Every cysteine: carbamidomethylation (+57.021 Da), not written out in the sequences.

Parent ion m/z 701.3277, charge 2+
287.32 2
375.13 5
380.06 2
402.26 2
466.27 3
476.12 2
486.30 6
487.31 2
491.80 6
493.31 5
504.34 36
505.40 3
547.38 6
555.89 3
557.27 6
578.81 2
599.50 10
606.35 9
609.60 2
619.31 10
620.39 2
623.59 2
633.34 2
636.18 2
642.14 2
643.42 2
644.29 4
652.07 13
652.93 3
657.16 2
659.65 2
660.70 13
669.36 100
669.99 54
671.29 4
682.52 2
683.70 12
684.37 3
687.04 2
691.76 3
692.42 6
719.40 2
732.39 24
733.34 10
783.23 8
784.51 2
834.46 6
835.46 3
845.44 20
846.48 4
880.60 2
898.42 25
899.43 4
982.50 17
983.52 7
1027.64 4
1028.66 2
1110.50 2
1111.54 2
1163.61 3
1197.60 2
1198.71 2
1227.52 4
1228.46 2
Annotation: 375.13 (y3), 504.34 (y4), 619.31 (y5), 732.39 (y6), 845.44 (y7), 982.50 (y8), 491.80 (y8²⁺), 1110.50 (y9), 555.89 (y9²⁺), 599.50 (y10²⁺), 557.27 (b5), 898.42 (b8), 1227.52 (b11), 486.30 (y4-H2O), 692.42 (precursor-H2O²⁺), 505.40 (y4 isotope), 620.39 (y5 isotope), 733.34 (y6 isotope), 846.48 (y7 isotope), 899.43 (b8 isotope), 983.52 (y8 isotope), 1111.54 (y9 isotope), 1228.46 (b11 isotope)
Hits:
1. GM(ox)SQHILDEAER (0.99)
Mods: oxidation on M2
Mass error: +3.9 ppm
Cleavages seen: 9 of 11
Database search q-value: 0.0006
Measured neutral mass: 1400.641 Da

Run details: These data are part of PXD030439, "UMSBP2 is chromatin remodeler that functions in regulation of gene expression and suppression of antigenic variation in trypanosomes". Species of origin: Trypanosoma brucei. Sample details: material: cell lysate; treatment: affinity pull-down with TbUMSBP2 bait; extract: high-salt eluate, SDS-PAGE gel band, tryptic digest. Proteins were subjected to digestion with trypsin. Setup: LTQ Orbitrap, CID. Fragments were measured at unit resolution, so match them within 0.5 m/z.